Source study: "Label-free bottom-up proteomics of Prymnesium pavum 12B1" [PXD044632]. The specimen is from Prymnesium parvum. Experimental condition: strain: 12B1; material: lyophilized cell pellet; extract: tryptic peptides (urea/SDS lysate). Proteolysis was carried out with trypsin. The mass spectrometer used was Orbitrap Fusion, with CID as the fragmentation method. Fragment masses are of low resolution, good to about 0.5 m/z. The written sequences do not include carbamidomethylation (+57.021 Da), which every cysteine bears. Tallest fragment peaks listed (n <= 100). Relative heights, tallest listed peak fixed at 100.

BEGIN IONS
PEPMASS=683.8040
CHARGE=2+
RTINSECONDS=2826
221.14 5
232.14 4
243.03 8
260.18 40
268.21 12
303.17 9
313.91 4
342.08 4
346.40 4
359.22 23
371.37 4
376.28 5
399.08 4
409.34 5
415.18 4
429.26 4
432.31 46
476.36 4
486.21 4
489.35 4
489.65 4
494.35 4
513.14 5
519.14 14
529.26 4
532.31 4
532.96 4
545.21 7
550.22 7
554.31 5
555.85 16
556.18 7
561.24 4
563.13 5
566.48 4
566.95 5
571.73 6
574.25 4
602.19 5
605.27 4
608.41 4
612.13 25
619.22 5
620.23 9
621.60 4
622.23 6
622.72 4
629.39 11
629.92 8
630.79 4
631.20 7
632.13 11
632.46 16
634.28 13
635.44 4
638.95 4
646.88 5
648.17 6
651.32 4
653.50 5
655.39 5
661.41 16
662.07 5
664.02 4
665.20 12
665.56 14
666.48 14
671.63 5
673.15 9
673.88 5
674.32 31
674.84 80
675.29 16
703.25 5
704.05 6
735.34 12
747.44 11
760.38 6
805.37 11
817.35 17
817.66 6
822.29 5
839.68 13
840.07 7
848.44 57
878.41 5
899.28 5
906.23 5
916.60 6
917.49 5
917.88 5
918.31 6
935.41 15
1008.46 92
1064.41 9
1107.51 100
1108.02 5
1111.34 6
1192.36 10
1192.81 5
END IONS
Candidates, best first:
  VCVCTDSIEQR - 99%
Calculated mass: 1365.6017 Da | Precursor mass error: -6.0 ppm | Explained intensity: 50% | Backbone bonds with an ion: 9 of 10 | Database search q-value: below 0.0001 | Organism: Prymnesium parvum | Stretches of unproven order: Q10-R11
Peak assignments: 303.17 is y2, 432.31 is y3, 632.46 is y5, 747.44 is y6, 848.44 is y7, 1008.46 is y8, 1107.51 is y9, 634.28 is y10++, 260.18 is b2, 359.22 is b3, 519.14 is b4, 620.23 is b5, 735.34 is b6, 822.29 is b7, 935.41 is b8, 1064.41 is b9, 415.18 is y3-NH3, 602.19 is b5-H2O, 232.14 is a2, 674.84 is precursor-H2O++